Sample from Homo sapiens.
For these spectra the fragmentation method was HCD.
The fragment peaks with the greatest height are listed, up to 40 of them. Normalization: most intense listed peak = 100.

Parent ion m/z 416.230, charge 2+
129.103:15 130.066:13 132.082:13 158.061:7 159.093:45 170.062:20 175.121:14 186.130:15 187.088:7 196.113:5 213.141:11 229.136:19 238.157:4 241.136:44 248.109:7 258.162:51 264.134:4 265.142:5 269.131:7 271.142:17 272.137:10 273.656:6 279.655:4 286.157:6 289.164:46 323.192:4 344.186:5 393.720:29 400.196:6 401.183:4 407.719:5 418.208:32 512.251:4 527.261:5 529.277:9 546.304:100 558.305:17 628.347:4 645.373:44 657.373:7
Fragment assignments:
| m/z | ion |
|---|---|
| 159.093 | imm. W |
| 175.121 | y1 |
| 258.162 | a2 |
| 265.142 | y4-17^2 |
| 272.137 | y2-17 |
| 273.656 | y4^2 |
| 286.157 | b2 |
| 289.164 | y2 |
| 323.192 | y5^2 |
| 400.196 | y3-18 |
| 401.183 | y3-17 |
| 407.719 | precursor-17^2 |
| 418.208 | y3 |
| 529.277 | y4-17 |
| 546.304 | y4 |
| 628.347 | y5-17 |
| 645.373 | y5 |
Assignment: WVKENR
How sure: 0.99
Modifications: none | Matched intensity: 58% | From protein: 3-hydroxyanthranilate 3,4-dioxygenase (HAAO, P46952) | Organism: Homo sapiens | Order not shown by the fragments: none